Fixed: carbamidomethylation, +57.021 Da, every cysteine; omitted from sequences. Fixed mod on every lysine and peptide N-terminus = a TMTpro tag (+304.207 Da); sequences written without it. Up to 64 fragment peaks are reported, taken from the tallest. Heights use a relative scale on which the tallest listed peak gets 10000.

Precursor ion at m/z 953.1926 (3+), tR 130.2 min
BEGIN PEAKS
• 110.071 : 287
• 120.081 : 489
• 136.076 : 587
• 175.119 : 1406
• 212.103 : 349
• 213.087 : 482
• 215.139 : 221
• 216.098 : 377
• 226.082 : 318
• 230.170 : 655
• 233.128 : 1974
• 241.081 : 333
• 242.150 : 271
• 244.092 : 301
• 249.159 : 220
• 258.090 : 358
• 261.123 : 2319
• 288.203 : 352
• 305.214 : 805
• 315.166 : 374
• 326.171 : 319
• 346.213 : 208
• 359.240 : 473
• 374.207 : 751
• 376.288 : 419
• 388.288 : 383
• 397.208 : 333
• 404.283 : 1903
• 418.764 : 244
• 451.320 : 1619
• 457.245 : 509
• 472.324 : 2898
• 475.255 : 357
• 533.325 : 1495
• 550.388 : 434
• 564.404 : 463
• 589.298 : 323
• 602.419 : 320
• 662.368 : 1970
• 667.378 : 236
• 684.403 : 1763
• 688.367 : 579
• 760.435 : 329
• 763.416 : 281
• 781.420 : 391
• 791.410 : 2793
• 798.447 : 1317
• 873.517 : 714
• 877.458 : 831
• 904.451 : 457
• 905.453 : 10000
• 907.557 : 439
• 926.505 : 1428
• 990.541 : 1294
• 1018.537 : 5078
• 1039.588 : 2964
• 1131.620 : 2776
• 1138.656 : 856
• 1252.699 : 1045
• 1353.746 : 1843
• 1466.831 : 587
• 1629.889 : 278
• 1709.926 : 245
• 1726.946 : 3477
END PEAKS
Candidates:
1. VEEENIIPYITNVLQNPDLALR: 99%
Modified residues: only the fixed ones; Molecular formula: C122[13C]7H210N30[15N]2O40; Precursor error: +0.1 ppm; Bond coverage: 20 of 21; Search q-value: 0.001
Peak identities: {"imm. Y": 136.076, "y1": 175.119, "int. NP": 212.103, "int. PD": 213.087, "int. IT": 215.139, "int. TN": 216.098, "int. EN-H2O": 226.082, "int. PY-CO": 233.128, "int. LQ": 242.150, "int. EN": 244.092, "int. PY": 261.123, "y2": 288.203, "cleaved tag": 305.214, "int. TNV": 315.166, "int. PDL": 326.171, "y3": 359.240, "int. IPY": 374.207, "a1": 376.288, "int. PDLA": 397.208, "b1": 404.283, "y4": 472.324, "int. PYIT": 475.255, "b2": 533.325, "int. PYITN": 589.298, "b3": 662.368, "y6-NH3": 667.378, "y6": 684.403, "int. PYITNV": 688.367, "a4": 763.416, "y7-NH3": 781.420, "b4": 791.410, "y7": 798.447, "a5": 877.458, "b5": 905.453, "y8": 926.505, "a6": 990.541, "b6": 1018.537, "y9": 1039.588, "b7": 1131.620, "y10": 1138.656, "y11": 1252.699, "y12": 1353.746, "y13": 1466.831, "y14": 1629.889, "y15-NH3": 1709.926, "y15": 1726.946}

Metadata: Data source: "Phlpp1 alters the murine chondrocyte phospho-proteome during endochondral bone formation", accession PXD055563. This sample is of Mus musculus origin. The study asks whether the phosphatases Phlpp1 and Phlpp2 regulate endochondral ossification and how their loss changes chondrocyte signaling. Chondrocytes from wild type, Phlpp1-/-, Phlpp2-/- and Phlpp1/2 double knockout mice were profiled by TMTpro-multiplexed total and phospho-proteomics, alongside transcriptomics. Proteins were proteolysed with trypsin. The measurements were made on Orbitrap Fusion Lumos.